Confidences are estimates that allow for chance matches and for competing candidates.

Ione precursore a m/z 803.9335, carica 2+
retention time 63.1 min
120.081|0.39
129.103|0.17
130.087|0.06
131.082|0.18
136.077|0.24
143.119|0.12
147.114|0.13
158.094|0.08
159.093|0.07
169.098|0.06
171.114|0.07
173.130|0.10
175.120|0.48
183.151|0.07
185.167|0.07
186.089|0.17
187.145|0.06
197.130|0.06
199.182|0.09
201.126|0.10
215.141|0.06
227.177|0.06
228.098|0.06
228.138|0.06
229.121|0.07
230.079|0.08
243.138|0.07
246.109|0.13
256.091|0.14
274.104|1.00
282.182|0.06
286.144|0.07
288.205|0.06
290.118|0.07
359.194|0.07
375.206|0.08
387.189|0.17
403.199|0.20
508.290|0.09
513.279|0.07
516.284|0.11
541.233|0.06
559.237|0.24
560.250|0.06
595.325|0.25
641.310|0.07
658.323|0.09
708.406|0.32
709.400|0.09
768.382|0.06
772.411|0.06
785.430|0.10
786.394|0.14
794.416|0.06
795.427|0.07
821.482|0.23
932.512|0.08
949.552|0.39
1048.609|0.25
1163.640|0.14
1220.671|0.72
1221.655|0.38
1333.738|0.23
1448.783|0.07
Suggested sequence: [Carbamidomethyl]-TDIGDVQILSSFVR 80%; or TD[Carbamidomethyl]IGDVQILSSFVR 5%
Protein: Peroxisomal sarcosine oxidase (PIPOX, Q9P0Z9); Position in protein: 290-303; Neutral mass: 1605.852 Da
Assigned peaks for the first candidate:
120.081|0.39 <imm. F>
129.103|0.17 <unknown>
130.087|0.06 <unknown>
131.082|0.18 <a1>
136.077|0.24 <unknown>
143.119|0.12 <int IG-CO>
147.114|0.13 <unknown>
158.094|0.08 <y1-NH3>
159.093|0.07 <unknown>
169.098|0.06 <unknown>
171.114|0.07 <int IG>
173.130|0.10 <int LS-CO>
175.120|0.48 <y1>
183.151|0.07 <unknown>
185.167|0.07 <unknown>
186.089|0.17 <unknown>
187.145|0.06 <unknown>
197.130|0.06 <unknown>
199.182|0.09 <int IL-CO>
201.126|0.10 <int LS>
215.141|0.06 <unknown>
227.177|0.06 <int IL>
228.098|0.06 <unknown>
228.138|0.06 <unknown>
229.121|0.07 <int DI>
230.079|0.08 <unknown>
243.138|0.07 <unknown>
246.109|0.13 <a2>
256.091|0.14 <b2-H2O>
274.104|1.00 <b2>
282.182|0.06 <unknown>
286.144|0.07 <unknown>
288.205|0.06 <unknown>
290.118|0.07 <unknown>
359.194|0.07 <a3>
375.206|0.08 <unknown>
387.189|0.17 <b3>
403.199|0.20 <unknown>
508.290|0.09 <y4>
513.279|0.07 <unknown>
516.284|0.11 <unknown>
541.233|0.06 <b5-H2O>
559.237|0.24 <b5>
560.250|0.06 <unknown>
595.325|0.25 <y5>
641.310|0.07 <unknown>
658.323|0.09 <unknown>
708.406|0.32 <y6>
709.400|0.09 <unknown>
768.382|0.06 <unknown>
772.411|0.06 <unknown>
785.430|0.10 <unknown>
786.394|0.14 <unknown>
794.416|0.06 <unknown>
795.427|0.07 <precursor-NH3++>
821.482|0.23 <y7>
932.512|0.08 <y8-NH3>
949.552|0.39 <y8>
1048.609|0.25 <y9>
1163.640|0.14 <y10>
1220.671|0.72 <y11>
1221.655|0.38 <unknown>
1333.738|0.23 <y12>
1448.783|0.07 <y13>

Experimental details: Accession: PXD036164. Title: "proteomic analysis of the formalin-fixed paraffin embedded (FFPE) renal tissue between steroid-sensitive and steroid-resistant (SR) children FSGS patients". The biological source of the sample is Homo sapiens. Pediatric focal segmental glomerulosclerosis patients were compared by steroid response to find proteins and pathways linked to steroid resistance. Formalin-fixed paraffin-embedded renal biopsies from steroid-sensitive and steroid-resistant patients were profiled by label-free LC-MS/MS proteomics. For digestion, trypsin was used. How were the spectra acquired? On Q Exactive HF, using HCD.